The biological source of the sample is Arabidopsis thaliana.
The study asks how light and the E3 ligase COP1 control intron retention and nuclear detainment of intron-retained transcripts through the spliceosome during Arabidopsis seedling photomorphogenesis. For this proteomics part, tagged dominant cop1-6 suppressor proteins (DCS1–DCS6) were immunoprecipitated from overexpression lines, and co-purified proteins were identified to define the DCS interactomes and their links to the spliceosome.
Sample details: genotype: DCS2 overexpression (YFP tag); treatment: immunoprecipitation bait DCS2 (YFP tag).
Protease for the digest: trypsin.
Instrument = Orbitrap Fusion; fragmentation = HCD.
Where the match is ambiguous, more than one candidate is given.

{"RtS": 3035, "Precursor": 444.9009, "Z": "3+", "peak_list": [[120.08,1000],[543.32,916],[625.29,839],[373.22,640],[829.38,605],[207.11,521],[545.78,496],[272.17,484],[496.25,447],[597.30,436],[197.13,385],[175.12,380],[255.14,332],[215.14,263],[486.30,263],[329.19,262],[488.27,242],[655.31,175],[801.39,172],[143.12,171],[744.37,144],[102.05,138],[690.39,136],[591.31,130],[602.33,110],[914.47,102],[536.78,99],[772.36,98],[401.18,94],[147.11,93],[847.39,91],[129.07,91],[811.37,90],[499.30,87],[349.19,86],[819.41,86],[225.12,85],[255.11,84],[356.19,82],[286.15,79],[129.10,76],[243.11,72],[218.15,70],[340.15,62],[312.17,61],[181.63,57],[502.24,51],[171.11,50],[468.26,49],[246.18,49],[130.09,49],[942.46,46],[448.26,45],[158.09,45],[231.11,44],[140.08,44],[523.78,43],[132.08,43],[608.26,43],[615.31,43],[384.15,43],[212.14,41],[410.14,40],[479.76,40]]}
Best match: EIDREFGITPR
P(correct): 99%
Mods: none
Molecular formula: C58H93N17O19
Calculated mass: 1331.6834 Da
Intensity explained: 68%
Measured neutral mass: 1331.681 Da
Identified fragments:
ion	m/z
a1	102.05
F immonium	120.08
GI-CO internal	143.12
y1-NH3	158.09
GI internal	171.11
y1	175.12
a2	215.14
b2-H2O	225.12
y2-NH3	255.14
y2	272.17
RE internal	286.15
b3-H2O	340.15
y3-NH3	356.19
y3	373.22
DRE internal	401.18
y8-NH3^2	479.76
y4	486.30
y8^2	488.27
b4-H2O	496.25
y9-H2O^2	536.78
y5	543.32
y9^2	545.78
y10^2	602.33
b5-H2O	625.29
y6	690.39
b6-H2O	772.36
b7-H2O	829.38
b7	847.39
b8-H2O	942.46